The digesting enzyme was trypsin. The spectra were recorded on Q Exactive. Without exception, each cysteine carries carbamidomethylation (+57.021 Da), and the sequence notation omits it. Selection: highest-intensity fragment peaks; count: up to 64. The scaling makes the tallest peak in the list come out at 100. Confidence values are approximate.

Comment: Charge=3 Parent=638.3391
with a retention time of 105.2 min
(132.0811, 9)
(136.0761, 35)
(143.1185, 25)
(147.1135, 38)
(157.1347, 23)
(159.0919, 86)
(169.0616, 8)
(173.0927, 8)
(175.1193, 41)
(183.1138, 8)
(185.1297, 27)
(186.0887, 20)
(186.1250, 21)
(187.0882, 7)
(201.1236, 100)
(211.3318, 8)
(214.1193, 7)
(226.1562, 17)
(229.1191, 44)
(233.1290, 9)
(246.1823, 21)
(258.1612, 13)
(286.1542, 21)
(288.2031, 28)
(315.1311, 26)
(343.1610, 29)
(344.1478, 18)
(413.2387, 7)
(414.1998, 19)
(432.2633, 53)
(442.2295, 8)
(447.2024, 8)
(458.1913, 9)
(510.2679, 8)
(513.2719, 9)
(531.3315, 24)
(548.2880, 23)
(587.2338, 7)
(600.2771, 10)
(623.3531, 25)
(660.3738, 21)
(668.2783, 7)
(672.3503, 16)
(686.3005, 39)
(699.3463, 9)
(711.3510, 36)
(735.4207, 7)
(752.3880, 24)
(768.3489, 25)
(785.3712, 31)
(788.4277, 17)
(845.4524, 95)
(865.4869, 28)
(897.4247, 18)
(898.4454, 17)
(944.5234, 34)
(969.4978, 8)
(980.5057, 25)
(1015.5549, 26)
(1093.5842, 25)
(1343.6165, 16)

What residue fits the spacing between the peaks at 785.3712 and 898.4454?
The spacing of 113.0742 matches leucine or isoleucine (L/I), whose residue mass is 113.0841.

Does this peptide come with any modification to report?
The answer is no.

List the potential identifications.
VENVEDVLAVGQEVWVK
Match probability: 99%

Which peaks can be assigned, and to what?
201.1236 a2
845.4524 y7
159.0919 immonium W
432.2633 y3
229.1191 b2
686.3005 b6
147.1135 y1
944.5234 y8
785.3712 b7
343.1610 b3
185.1297 int. LA
1015.5549 y9
315.1311 int. GQE
768.3489 b7-NH3
531.3315 y4
157.1347 int. LA-CO
660.3738 y5
246.1823 y2
186.1250 int. NV-CO
286.1542 int. VW
186.0887 int. GQ
414.1998 int. VGQE
344.1478 int. VED
898.4454 b8
788.4277 y6
258.1612 int. VW-CO
458.1913 int. NVED
969.4978 b9
442.2295 b4
214.1193 int. NV